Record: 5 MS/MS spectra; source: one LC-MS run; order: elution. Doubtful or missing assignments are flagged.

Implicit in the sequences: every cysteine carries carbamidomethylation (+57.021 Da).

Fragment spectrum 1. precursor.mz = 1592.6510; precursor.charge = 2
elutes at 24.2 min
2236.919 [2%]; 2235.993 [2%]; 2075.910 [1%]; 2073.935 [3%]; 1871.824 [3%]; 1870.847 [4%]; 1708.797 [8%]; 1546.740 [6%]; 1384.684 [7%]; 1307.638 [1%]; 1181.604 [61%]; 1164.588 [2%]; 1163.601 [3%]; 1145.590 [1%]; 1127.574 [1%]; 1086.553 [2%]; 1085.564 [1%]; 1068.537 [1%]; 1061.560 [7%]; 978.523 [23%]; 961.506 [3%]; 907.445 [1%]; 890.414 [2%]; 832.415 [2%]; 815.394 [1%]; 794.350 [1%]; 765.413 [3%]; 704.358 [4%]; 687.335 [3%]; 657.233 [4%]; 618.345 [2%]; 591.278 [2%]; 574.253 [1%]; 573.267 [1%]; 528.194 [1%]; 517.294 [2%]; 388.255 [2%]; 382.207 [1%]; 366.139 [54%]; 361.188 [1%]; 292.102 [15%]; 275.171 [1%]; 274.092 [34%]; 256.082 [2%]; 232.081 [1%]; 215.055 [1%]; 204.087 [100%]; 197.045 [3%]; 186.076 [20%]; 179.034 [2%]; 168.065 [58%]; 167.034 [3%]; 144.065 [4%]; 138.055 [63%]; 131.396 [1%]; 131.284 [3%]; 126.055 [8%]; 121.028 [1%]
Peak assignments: 275.171 (y2), 388.255 (y3), 517.294 (y4), 618.345 (y5), 765.413 (y6), 361.188 (b3), 591.278 (b5), 704.358 (b6), 832.415 (b7), 573.267 (b5-H2O), 574.253 (b5-NH3), 687.335 (b6-NH3), 815.394 (b7-NH3), 138.055 (HexNAc fragment oxonium), 144.065 (HexNAc fragment oxonium), 168.065 (HexNAc-2H2O oxonium), 186.076 (HexNAc-H2O oxonium), 204.087 (HexNAc oxonium), 274.092 (NeuAc-H2O oxonium), 292.102 (NeuAc oxonium), 366.139 (HexHexNAc oxonium), 528.194 (Hex2HexNAc oxonium), 657.233 (HexHexNAcNeuAc oxonium), 978.523 (Y0), 1181.604 (Y1), 1384.684 (Y2), 1546.740 (Y3), 1708.797 (Y4), 1870.847 (Y5)
Top hit: VN[Glycan:HexNAc4Hex5NeuAc2]FTEIQK as its M+1 isotope, probable
Mods: an N-glycan of composition HexNAc4Hex5NeuAc2 on N2
Monoisotopic mass: 3182.2906 Da
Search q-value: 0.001

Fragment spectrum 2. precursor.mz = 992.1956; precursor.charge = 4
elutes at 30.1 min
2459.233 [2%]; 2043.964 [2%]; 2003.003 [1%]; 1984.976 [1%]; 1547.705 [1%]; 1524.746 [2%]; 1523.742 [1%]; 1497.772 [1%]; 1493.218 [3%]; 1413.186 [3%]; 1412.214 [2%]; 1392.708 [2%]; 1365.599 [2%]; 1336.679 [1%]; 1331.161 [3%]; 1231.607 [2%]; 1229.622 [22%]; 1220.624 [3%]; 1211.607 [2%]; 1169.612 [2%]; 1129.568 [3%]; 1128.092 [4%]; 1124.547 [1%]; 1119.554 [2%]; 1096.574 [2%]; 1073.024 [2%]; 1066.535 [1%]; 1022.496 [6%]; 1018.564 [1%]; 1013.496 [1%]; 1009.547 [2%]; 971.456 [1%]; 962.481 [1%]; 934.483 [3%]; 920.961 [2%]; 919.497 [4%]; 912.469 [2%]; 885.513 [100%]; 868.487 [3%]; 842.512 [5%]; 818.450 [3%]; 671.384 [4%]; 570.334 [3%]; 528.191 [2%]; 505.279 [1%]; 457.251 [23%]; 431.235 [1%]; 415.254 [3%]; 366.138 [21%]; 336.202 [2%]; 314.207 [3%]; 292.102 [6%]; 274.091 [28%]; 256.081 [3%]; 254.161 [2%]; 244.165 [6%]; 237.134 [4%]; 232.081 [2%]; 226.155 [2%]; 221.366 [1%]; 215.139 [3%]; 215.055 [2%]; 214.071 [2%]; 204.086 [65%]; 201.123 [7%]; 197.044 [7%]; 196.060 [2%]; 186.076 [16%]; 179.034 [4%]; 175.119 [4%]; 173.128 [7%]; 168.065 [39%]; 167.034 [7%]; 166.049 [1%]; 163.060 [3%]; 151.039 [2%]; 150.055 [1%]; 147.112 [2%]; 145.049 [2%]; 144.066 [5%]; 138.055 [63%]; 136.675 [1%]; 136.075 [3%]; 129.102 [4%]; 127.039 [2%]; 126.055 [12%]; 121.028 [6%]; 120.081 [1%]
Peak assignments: 175.119 (y1), 457.251 (y4), 570.334 (y5), 671.384 (y6), 818.450 (y7), 919.497 (y8), 1018.564 (y9), 920.961 (y17++), 201.123 (b2), 314.207 (b3), 415.254 (b4), 1066.535 (b10), 1336.679 (b13), 962.481 (y18-H2O++), 173.128 (a2), 138.055 (HexNAc fragment oxonium), 144.066 (HexNAc fragment oxonium), 168.065 (HexNAc-2H2O oxonium), 186.076 (HexNAc-H2O oxonium), 204.086 (HexNAc oxonium), 274.091 (NeuAc-H2O oxonium), 292.102 (NeuAc oxonium), 366.138 (HexHexNAc oxonium), 528.191 (Hex2HexNAc oxonium), 1128.092 (Y0++), 1229.622 (Y1++), 1331.161 (Y2++), 1493.218 (Y4++), 215.139 (internal-LT), 120.081 (Imm-F)
Top hit: TVLTPATNHMGN[Glycan:HexNAc3Hex5NeuAc1]VTFTIPANR, probable
Mods: an N-glycan of composition HexNAc3Hex5NeuAc1 on N12
Monoisotopic mass: 3964.7505 Da
Precursor error: +0.7 ppm
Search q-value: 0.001

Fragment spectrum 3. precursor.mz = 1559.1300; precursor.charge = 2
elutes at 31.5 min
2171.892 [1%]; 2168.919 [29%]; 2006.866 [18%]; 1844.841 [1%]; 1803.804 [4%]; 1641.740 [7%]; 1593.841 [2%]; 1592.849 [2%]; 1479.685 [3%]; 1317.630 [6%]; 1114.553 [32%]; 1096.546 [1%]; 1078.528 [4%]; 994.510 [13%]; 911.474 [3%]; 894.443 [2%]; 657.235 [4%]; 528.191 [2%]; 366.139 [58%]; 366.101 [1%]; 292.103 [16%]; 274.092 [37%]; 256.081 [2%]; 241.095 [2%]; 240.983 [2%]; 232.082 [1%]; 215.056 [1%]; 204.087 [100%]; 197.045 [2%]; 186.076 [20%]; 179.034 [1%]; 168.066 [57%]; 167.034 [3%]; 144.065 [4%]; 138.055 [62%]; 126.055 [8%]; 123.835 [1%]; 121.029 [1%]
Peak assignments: -
Top hit: not identified

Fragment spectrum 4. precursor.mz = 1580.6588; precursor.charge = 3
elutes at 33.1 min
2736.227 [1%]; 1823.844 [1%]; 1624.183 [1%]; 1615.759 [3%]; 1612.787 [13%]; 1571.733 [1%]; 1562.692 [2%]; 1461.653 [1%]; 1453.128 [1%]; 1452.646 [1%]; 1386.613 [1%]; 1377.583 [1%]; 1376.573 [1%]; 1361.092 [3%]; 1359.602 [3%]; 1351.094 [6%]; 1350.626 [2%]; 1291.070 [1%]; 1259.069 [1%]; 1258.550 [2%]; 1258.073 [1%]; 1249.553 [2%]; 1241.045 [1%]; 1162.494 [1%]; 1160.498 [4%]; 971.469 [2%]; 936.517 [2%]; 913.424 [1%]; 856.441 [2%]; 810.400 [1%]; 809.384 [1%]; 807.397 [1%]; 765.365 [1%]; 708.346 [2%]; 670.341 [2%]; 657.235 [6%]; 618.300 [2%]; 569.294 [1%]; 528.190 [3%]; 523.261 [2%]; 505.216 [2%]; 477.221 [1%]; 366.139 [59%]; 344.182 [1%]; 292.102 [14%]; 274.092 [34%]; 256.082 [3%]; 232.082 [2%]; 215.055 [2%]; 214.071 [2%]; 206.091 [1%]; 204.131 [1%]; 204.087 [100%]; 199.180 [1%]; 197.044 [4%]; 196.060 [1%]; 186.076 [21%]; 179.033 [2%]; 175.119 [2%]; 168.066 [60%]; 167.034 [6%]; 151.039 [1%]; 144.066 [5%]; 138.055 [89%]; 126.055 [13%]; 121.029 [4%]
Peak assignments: 175.119 (y1), 913.424 (y7), 1160.498 (y9), 1376.573 (y11), 505.216 (b4-NH3), 618.300 (b5-NH3), 765.365 (b6-NH3), 1162.494 (b20-NH3++), 138.055 (HexNAc fragment oxonium), 144.066 (HexNAc fragment oxonium), 168.066 (HexNAc-2H2O oxonium), 186.076 (HexNAc-H2O oxonium), 204.087 (HexNAc oxonium), 366.139 (HexHexNAc oxonium), 528.190 (Hex2HexNAc oxonium), 1258.073 (Y0++), 1359.602 (Y1++), 1377.583 (y11 M+1)
Top hit: QQQHLFGSNVTDCSGNFCLFR, glycosylated (about 2223 Da of glycan, composition uncertain), taking the precursor as the M+2 isotope peak, probable

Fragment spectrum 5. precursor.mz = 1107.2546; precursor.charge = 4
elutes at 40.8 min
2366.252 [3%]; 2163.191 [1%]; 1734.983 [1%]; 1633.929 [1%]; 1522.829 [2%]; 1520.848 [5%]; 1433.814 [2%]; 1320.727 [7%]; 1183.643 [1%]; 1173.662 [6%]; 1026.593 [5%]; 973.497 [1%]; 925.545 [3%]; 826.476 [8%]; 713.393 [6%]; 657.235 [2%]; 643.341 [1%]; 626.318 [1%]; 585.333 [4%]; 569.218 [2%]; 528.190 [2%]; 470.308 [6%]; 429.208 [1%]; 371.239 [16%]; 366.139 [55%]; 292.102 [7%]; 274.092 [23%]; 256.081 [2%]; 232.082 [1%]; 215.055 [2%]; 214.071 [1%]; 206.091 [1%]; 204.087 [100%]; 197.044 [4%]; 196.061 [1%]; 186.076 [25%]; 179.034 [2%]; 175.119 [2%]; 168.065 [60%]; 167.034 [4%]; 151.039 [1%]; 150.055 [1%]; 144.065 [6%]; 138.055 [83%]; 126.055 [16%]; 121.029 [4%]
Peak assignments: 175.119 (y1), 371.239 (y3), 470.308 (y4), 585.333 (y5), 713.393 (y6), 826.476 (y7), 925.545 (y8), 1026.593 (y9), 1173.662 (y10), 1320.727 (y11), 1433.814 (y12), 1520.848 (y13), 1633.929 (y14), 1734.983 (y15), 429.208 (b4), 643.341 (b6), 626.318 (b6-NH3), 973.497 (b9-NH3), 138.055 (HexNAc fragment oxonium), 144.065 (HexNAc fragment oxonium), 168.065 (HexNAc-2H2O oxonium), 186.076 (HexNAc-H2O oxonium), 204.087 (HexNAc oxonium), 274.092 (NeuAc-H2O oxonium), 292.102 (NeuAc oxonium), 366.139 (HexHexNAc oxonium), 528.190 (Hex2HexNAc oxonium), 657.235 (HexHexNAcNeuAc oxonium), 2163.191 (Y0), 2366.252 (Y1)
Top hit: VSNQTLSLFFTVLQDVPVR carrying about 2263 Da of N-glycan of unsettled composition, probable

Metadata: The sample was sourced from Homo sapiens. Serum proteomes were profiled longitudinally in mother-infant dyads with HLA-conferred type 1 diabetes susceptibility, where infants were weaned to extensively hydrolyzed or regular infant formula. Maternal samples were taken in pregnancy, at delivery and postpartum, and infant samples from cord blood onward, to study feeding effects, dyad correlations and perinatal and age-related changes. The sample: material: cord blood serum; clinical group: HLA-conferred type 1 diabetes risk; time: birth. Peptides were produced with trypsin as the protease. For these measurements the instrument was Q Exactive HF and fragmentation was done by HCD.